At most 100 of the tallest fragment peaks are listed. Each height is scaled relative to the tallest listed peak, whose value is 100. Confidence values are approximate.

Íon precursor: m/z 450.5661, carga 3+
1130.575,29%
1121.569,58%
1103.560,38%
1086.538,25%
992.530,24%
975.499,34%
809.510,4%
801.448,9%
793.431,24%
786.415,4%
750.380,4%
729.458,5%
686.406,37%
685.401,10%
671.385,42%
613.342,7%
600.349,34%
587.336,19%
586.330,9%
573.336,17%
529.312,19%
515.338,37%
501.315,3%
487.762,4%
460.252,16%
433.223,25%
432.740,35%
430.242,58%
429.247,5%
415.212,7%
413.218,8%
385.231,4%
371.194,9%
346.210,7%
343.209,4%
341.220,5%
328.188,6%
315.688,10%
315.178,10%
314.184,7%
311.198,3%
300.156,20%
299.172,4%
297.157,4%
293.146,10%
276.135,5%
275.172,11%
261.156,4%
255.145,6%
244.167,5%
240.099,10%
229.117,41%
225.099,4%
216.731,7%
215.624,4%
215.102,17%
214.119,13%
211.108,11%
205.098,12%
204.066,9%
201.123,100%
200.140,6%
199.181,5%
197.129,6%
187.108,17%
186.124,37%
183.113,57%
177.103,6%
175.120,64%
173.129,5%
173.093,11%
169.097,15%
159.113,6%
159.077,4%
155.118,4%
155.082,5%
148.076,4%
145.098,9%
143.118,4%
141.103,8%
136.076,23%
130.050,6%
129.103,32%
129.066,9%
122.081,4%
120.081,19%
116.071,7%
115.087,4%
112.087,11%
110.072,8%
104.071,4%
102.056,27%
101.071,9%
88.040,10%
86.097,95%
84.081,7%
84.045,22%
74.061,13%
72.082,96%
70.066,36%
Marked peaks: y1 = 175.120 | y4 = 515.338 | y5++ = 315.688 | y6 = 793.431 | y7++ = 432.740 | y8 = 992.530 | y9 = 1121.569 | b2 = 229.117 | y3-NH3 = 385.231 | y5-NH3 = 613.342 | y8-NH3 = 975.499 | y8-H2O++ = 487.762 | y9-H2O = 1103.560 | b2-H2O = 211.108 | a1 = 102.056 | a2 = 201.123 | DLA internal = 300.156 | imm(V) = 72.082 | imm(E-H2O) = 84.045 | imm(L/I) = 86.097 | imm(D) = 88.040 | imm(Q) = 101.071 | imm(R-NH3) = 112.087 | imm(Y) = 136.076
Likeliest peptide: EVEQAYDLARR
Conf.: 0.99
Elemental formula: C57H92N18O20; Calculated monoisotopic mass: 1348.6735 Da; Protein: Proteasome subunit beta type-5 (PSMB5, P28074); Organism: Homo sapiens

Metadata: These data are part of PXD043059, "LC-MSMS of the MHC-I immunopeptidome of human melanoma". In terms of species, the sample is from Homo sapiens. Recorded for this sample: extract: MHC class I immunoprecipitated peptides. The peptides were measured without protease digestion. Spectra from orbitrap.